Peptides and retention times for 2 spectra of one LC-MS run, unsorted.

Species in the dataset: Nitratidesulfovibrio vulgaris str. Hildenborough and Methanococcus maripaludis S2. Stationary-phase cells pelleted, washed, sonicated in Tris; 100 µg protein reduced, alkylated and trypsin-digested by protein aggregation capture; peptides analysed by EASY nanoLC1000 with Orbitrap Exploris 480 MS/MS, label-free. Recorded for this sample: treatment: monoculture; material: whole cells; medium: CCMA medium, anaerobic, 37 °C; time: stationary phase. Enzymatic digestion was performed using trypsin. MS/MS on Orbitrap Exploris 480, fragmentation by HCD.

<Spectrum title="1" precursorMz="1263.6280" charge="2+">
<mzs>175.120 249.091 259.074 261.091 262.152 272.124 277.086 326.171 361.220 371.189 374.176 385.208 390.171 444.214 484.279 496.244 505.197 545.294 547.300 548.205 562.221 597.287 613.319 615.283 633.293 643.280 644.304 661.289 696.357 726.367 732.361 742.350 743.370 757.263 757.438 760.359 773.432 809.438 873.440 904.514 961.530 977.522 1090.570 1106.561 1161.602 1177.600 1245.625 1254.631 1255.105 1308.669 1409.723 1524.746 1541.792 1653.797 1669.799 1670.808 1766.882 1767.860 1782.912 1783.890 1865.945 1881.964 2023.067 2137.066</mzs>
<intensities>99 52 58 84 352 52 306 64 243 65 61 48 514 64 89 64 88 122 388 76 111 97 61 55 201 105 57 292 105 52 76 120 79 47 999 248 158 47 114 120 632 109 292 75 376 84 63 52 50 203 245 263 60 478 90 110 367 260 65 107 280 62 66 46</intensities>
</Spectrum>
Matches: {"M(+15.99)ELN(+0.98)GVVIEDTFAEGFPIWVSR": "secure, 99%"}
Fragment matches: {"757.438": "y6", "961.530": "y8", "390.171": "b3", "1653.797": "y14", "547.300": "y4", "1161.602": "y10", "1766.882": "y15", "262.152": "y2", "277.086": "b2", "661.289": "b6", "1090.570": "y9", "1865.945": "y16", "1524.746": "y13", "760.359": "b7", "1409.723": "y12", "361.220": "y3", "1308.669": "y11", "633.293": "a6", "742.350": "b7-H2O", "904.514": "y7", "873.440": "b8", "562.221": "b5", "643.280": "b6-H2O", "696.357": "y12-H2O++", "175.120": "y1", "597.287": "b6-CH4SO", "505.197": "b4", "732.361": "a7", "326.171": "b3-CH4SO", "259.074": "b2-H2O", "249.091": "a2", "272.124": "int N(+0.98)GV", "1255.105": "p-NH3++", "385.208": "int LN(+0.98)GV", "809.438": "b8-CH4SO", "2137.066": "y19"}
RT: 52.2 min

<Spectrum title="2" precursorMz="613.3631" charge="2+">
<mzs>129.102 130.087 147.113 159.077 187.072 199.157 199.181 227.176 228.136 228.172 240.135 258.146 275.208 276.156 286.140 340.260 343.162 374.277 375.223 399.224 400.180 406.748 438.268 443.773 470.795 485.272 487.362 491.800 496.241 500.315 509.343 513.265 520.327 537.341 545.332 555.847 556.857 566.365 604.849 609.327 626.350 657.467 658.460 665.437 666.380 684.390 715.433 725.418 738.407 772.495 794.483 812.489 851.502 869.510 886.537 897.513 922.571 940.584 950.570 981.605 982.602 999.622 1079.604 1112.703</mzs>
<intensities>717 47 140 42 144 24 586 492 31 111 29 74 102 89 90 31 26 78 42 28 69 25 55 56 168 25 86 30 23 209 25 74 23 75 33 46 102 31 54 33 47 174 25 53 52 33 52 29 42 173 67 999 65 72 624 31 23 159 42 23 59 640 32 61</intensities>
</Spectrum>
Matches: {"DAVKPGLGLVEK": "secure, 99%"}
Fragment matches: {"812.489": "y8", "129.102": "y1-H2O", "470.795": "y9++", "940.584": "y9", "187.072": "b2", "147.113": "y1", "286.140": "b3", "276.156": "y2", "537.341": "int PGLGLV", "258.146": "a3", "794.483": "y8-H2O", "851.502": "b9", "438.268": "int PGLGL", "604.849": "p-NH3++", "715.433": "y7", "130.087": "y1-NH3", "555.847": "y11++", "738.407": "b8", "375.223": "y3", "159.077": "a2", "950.570": "b10", "545.332": "y5", "1079.604": "b11", "228.136": "int GLG", "399.224": "int GLVE", "406.748": "y8++", "922.571": "y9-H2O", "520.327": "y10++"}
RT: 24.9 min